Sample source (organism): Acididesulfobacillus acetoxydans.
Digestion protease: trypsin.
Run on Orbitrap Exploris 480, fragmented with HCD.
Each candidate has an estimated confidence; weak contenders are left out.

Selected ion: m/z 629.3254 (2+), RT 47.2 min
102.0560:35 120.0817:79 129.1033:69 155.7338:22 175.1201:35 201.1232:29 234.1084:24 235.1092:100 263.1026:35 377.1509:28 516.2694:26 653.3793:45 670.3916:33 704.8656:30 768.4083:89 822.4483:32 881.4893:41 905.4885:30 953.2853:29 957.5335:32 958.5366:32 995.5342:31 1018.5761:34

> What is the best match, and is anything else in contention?
  DFNLDLFFAR - 90%

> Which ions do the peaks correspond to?
| m/z | ion |
|---|---|
| 120.0817 | immonium F |
| 175.1201 | y1 |
| 235.1092 | a2 |
| 263.1026 | b2 |
| 377.1509 | b3 |
| 653.3793 | y5 |
| 768.4083 | y6 |
| 881.4893 | y7 |
| 995.5342 | y8 |

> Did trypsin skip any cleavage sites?
No missed sites.